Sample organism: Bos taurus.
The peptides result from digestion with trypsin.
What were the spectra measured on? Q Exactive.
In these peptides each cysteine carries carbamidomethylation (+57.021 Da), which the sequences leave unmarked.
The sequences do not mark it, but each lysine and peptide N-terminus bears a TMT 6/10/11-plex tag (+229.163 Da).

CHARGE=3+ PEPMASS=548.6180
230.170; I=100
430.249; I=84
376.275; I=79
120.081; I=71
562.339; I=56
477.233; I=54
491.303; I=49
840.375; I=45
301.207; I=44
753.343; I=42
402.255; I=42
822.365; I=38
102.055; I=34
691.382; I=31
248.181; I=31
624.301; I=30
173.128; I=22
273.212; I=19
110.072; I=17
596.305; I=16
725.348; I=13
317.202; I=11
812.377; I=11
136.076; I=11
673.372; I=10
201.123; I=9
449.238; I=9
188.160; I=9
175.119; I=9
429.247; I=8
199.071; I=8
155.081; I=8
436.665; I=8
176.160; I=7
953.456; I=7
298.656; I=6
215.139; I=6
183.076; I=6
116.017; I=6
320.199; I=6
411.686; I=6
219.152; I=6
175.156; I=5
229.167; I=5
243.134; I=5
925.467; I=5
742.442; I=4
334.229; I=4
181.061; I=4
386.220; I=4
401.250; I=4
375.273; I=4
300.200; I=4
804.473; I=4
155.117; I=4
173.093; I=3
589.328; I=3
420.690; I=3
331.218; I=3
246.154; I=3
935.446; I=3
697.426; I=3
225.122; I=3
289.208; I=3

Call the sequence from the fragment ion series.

In neutral form, the 3+ precursor at m/z 548.6180 has a mass of 1642.832 Da.

The y series is read from the C-terminus and starts from water plus a proton (19.018):
y1 376.275: +357.257 = K(+229.16)
y2 491.303: +115.028 = D
y3 562.339: +71.036 = A
y4 691.382: +129.043 = E
y5 804.473: +113.091 = L/I
Gap from the last y ion to MH+: 839.37 = a gap, not read here

b fragments, read from the N-terminus, starting with one proton (1.007):
b1 317.202: +316.195 = S with the terminal +229.16
b2 477.233: +160.031 = C(+57.02)
b3 624.301: +147.068 = F
b4 753.343: +129.042 = E
b5 840.375: +87.032 = S
b6 953.456: +113.081 = L/I

Matched peptide: SCFESLEADK. Calculated mass: 1642.828 Da. The mass differences alone cannot distinguish L from I.

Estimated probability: 99%
Peak identities: y1 (376.275); y2 (491.303); y2^2 (246.154); y3 (562.339); y4 (691.382); y5 (804.473); b1 (317.202); b2 (477.233); b3 (624.301); b4 (753.343); b5 (840.375); b6 (953.456); y4-18 (673.372); b5-18 (822.365); b6-18 (935.446); a1 (289.208); a2 (449.238); a3 (596.305); a4 (725.348); a5 (812.377); a6 (925.467); SL-28 internal (173.128); SL internal (201.123); LE-28 internal (215.139); LE-18 internal (225.122); LE internal (243.134); imm. E (102.055); imm. F (120.081); intact tag (230.170)